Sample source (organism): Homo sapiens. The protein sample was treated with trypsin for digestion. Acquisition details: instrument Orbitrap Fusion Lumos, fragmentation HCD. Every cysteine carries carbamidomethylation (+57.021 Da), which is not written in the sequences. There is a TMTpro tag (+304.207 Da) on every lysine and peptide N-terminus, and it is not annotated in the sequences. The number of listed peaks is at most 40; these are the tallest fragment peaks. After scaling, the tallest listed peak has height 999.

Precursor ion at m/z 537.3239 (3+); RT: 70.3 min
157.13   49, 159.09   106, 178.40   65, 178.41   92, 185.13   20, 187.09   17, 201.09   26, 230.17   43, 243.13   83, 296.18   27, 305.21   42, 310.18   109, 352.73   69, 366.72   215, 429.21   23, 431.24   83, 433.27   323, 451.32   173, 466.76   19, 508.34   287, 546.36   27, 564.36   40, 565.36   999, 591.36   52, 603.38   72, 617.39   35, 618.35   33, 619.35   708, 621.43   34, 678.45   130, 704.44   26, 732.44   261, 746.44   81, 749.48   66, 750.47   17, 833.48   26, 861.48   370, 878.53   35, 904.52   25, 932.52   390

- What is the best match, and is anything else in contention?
  QWLEALGGK, 0.99

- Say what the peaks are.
  internal AL-CO 157.13
immonium W 159.09
internal AL 185.13
internal EA 201.09
internal LE 243.13
intact tag 305.21
internal WLE 429.21
b1 433.27
y1 451.32
y2 508.34
y3 565.36
a2 591.36
b2 619.35
y4 678.45
a3 704.44
b3 732.44
y5 749.48
a4 833.48
b4 861.48
y6 878.53
a5 904.52
b5 932.52